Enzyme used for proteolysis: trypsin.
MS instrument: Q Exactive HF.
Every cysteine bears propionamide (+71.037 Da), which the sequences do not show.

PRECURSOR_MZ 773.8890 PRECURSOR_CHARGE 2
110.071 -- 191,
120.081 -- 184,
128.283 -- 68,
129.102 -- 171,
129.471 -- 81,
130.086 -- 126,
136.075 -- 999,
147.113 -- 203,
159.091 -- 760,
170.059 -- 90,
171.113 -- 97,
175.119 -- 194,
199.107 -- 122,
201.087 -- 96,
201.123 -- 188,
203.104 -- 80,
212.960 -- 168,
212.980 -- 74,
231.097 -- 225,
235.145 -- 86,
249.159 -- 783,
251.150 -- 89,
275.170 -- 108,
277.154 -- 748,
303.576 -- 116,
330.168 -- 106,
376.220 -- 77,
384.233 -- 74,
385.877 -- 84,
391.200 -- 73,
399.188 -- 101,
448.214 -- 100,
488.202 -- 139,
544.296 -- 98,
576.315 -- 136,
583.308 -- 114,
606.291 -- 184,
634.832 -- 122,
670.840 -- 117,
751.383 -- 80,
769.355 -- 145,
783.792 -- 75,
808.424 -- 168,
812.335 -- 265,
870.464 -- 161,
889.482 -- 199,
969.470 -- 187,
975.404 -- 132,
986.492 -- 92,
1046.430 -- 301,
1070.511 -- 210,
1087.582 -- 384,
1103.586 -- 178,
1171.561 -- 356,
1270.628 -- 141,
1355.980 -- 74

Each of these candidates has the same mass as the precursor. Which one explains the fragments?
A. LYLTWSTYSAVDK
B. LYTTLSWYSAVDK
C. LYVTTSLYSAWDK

LYVTTSLYSAWDK, choice C. Count of matched b and y ions: 3 for A, 3 for B and 10 for C.

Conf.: highly likely, 90%
Matched peaks: y1-H2O 129.102, y1-NH3 130.086, immonium Y 136.075, y1 147.113, immonium W 159.091, internal-VT 201.123, internal-TT 203.104, a2 249.159, b2 277.154, b3 376.220, y3 448.214, y5 606.291, y6 769.355, y8 969.470, y9 1070.511, y10 1171.561, y11 1270.628